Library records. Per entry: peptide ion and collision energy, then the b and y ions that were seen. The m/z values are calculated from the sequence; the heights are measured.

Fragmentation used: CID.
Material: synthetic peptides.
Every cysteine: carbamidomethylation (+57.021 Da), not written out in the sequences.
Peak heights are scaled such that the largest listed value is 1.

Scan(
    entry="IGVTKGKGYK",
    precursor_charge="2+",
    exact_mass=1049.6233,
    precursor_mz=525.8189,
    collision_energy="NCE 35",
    peaks={
    171.113: (0.060, "b2"),
    270.181: (0.080, "b3"),
    310.176: (0.050, "y2"),
    340.708: (0.030, "y6^2"),
    342.724: (0.050, "b7^2"),
    367.198: (0.210, "y3"),
    371.229: (0.140, "b4"),
    391.232: (0.180, "y7^2"),
    440.766: (0.470, "y8^2"),
    452.766: (0.070, "b9^2"),
    469.277: (1.000, "y9^2"),
    495.293: (0.040, "y4"),
    499.324: (0.130, "b5"),
    552.314: (0.490, "y5"),
    556.345: (0.040, "b6"),
    680.409: (0.280, "y6"),
    684.440: (0.160, "b7"),
    741.462: (0.050, "b8"),
    781.457: (0.560, "y7"),
    880.525: (0.070, "y8"),
    904.525: (0.330, "b9"),
    937.547: (0.090, "y9")
}
)

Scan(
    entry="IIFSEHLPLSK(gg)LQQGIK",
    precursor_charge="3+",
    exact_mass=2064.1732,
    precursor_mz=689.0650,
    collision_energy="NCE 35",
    peaks={
    227.175: (0.070, "b2"),
    317.218: (0.030, "y3"),
    374.244: (0.030, "b3"),
    445.277: (0.030, "y4"),
    461.276: (0.010, "b4"),
    464.782: (0.020, "y7^2"),
    508.298: (0.080, "y8^2"),
    525.803: (0.010, "b9^2"),
    564.840: (0.020, "y9^2"),
    573.336: (0.100, "y5"),
    590.318: (0.010, "b5"),
    613.367: (0.390, "y10^2"),
    669.909: (0.090, "y11^2"),
    727.377: (0.020, "b6"),
    738.438: (0.080, "y12^2"),
    746.930: (0.060, "b12^2"),
    802.960: (0.020, "y13^2"),
    810.959: (0.030, "b13^2"),
    840.461: (0.080, "b7"),
    846.476: (0.130, "y14^2"),
    874.988: (0.060, "b14^2"),
    903.499: (0.030, "b15^2"),
    920.010: (1.000, "y15^2"),
    928.557: (0.030, "y7"),
    937.514: (0.030, "b8"),
    960.041: (0.180, "b16^2"),
    976.552: (0.130, "y16^2"),
    1015.589: (0.020, "y8"),
    1050.598: (0.060, "b9"),
    1137.630: (0.020, "b10"),
    1225.726: (0.030, "y10")
}
)

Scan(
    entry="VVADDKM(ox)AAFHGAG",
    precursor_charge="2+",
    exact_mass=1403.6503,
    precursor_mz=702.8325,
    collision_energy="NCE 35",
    peaks={
    315.653: (0.016, "y7^2"),
    341.157: (0.141, "y4"),
    385.208: (0.047, "b4"),
    389.171: (0.016, "y8^2"),
    423.705: (0.062, "b8^2"),
    453.219: (0.125, "y9^2"),
    459.223: (0.031, "b9^2"),
    488.225: (0.141, "y5"),
    500.235: (0.125, "b5"),
    510.732: (0.141, "y10^2"),
    532.758: (0.031, "b10^2"),
    559.262: (0.109, "y6"),
    568.245: (0.109, "y11^2"),
    601.287: (0.391, "b11^2"),
    603.764: (0.625, "y12^2"),
    628.330: (1.000, "b6"),
    629.798: (0.312, "b12^2"),
    630.299: (0.234, "y7"),
    653.298: (0.156, "y13^2"),
    665.316: (0.688, "b13^2"),
    775.365: (0.031, "b7"),
    777.335: (0.094, "y8"),
    846.403: (0.047, "b8"),
    905.430: (0.078, "y9"),
    917.440: (0.125, "b9"),
    1020.457: (0.094, "y10"),
    1064.508: (0.188, "b10"),
    1135.484: (0.078, "y11"),
    1206.521: (0.125, "y12")
}
)

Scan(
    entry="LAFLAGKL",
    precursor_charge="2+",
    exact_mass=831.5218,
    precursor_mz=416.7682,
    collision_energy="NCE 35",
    peaks={
    132.102: (0.060, "y1"),
    185.128: (0.360, "b2"),
    260.197: (0.020, "y2"),
    317.218: (0.340, "y3"),
    324.708: (0.260, "y6^2"),
    332.197: (0.250, "b3"),
    351.221: (0.090, "b7^2"),
    360.226: (0.050, "y7^2"),
    388.255: (0.440, "y4"),
    445.281: (0.200, "b4"),
    501.340: (0.290, "y5"),
    516.318: (0.260, "b5"),
    573.340: (0.030, "b6"),
    648.408: (1.000, "y6"),
    701.434: (0.270, "b7"),
    719.445: (0.070, "y7")
}
)

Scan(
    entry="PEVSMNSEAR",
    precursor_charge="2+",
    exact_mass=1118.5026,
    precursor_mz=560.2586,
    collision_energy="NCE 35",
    peaks={
    175.119: (0.030, "y1"),
    227.103: (0.460, "b2"),
    246.156: (0.190, "y2"),
    326.171: (0.210, "b3"),
    354.161: (0.020, "y6^2"),
    375.199: (0.040, "y3"),
    413.203: (0.120, "b4"),
    447.211: (0.100, "y8^2"),
    462.231: (0.110, "y4"),
    511.732: (0.040, "y9^2"),
    544.244: (0.100, "b5"),
    576.274: (0.290, "y5"),
    658.286: (0.030, "b6"),
    707.314: (0.400, "y6"),
    745.319: (0.040, "b7"),
    794.346: (0.720, "y7"),
    874.361: (0.130, "b8"),
    893.415: (1.000, "y8"),
    945.398: (0.020, "b9"),
    1022.457: (0.120, "y9")
}
)

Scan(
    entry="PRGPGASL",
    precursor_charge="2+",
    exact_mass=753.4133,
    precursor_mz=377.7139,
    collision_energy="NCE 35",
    peaks={
    132.102: (0.200, "y1"),
    219.134: (0.590, "y2"),
    254.161: (0.230, "b2"),
    268.651: (0.120, "b6^2"),
    290.171: (0.030, "y3"),
    311.183: (0.070, "b3"),
    312.167: (1.000, "b7^2"),
    329.188: (0.010, "y7^2"),
    408.235: (0.010, "b4"),
    444.245: (0.050, "y5"),
    465.257: (0.090, "b5"),
    501.267: (0.170, "y6"),
    536.294: (0.940, "b6"),
    623.326: (0.420, "b7"),
    657.368: (0.030, "y7")
}
)

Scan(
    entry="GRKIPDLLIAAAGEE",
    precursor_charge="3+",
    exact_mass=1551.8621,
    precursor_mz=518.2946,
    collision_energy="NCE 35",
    peaks={
    148.060: (0.024, "y1"),
    277.103: (0.024, "y2"),
    334.124: (0.072, "y3"),
    405.162: (0.084, "y4"),
    447.282: (0.036, "b8^2"),
    476.199: (0.024, "y5"),
    503.824: (0.096, "b9^2"),
    539.343: (0.048, "b10^2"),
    547.236: (0.024, "y6"),
    574.861: (0.217, "b11^2"),
    610.380: (0.398, "b12^2"),
    638.890: (0.337, "b13^2"),
    660.320: (0.012, "y7"),
    703.412: (1.000, "b14^2")
}
)

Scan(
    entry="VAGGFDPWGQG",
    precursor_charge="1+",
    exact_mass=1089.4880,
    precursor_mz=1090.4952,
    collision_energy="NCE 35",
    peaks={
    447.199: (0.020, "y4"),
    544.251: (0.640, "y5"),
    547.251: (0.020, "b6"),
    659.278: (0.130, "y6"),
    806.347: (0.020, "y7"),
    830.383: (0.370, "b8"),
    863.368: (0.020, "y8"),
    887.405: (0.230, "b9"),
    920.390: (0.390, "y9"),
    991.427: (0.030, "y10"),
    1015.463: (1.000, "b10")
}
)

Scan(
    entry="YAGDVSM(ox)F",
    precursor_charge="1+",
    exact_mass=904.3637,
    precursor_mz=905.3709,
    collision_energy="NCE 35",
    peaks={
    292.129: (0.020, "b3"),
    313.122: (0.170, "y2"),
    400.154: (0.700, "y3"),
    407.156: (0.210, "b4"),
    499.222: (0.250, "y4"),
    506.225: (0.970, "b5"),
    593.257: (0.370, "b6"),
    614.249: (0.090, "y5"),
    671.271: (0.640, "y6"),
    740.292: (1.000, "b7"),
    742.308: (0.120, "y7")
}
)